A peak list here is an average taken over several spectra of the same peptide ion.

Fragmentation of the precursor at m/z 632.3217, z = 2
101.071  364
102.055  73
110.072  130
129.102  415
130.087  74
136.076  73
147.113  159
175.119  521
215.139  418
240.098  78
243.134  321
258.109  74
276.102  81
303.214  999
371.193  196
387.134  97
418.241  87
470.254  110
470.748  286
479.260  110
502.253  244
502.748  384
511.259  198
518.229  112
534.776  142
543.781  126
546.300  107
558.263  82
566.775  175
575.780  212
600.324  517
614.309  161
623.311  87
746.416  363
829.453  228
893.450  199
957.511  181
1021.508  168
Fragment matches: y1 +R at 175.119, y2 +K at 303.214, y3 +D at 418.241, y4 +Q at 546.300, y6 +LS at 746.416, y7 +M[+15.9949] at 893.450, y8 +Q at 1021.508, y8++ at 511.259, y9++ +E at 575.780, b2 +IE at 243.134, b3 +Q at 371.193, b4 +M[+15.9949] at 518.229, y7-CH4SO at 829.453, y8-CH4SO at 957.511, y8-CH4SO++ at 479.260, y8-H2O++ at 502.253, y8-NH3++ at 502.748, y9-CH4SO++ at 543.781, y9-H2O++ at 566.775, a2 at 215.139, prec-CH4SO++ at 600.324, prec-H2O++ at 623.311, internal EQ-H2O at 240.098, internal EQ at 258.109, internal QM[+15.9949] at 276.102, immonium Q at 101.071, immonium E at 102.055
Best candidate: IEQM[+15.9949]LSQDKR
Confidence: 99%
Molecular formula: C51H90N16O19S
Explained intensity: 79%
Taxon: Escherichia coli

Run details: Derived from Escherichia coli. Which fragmentation method? HCD.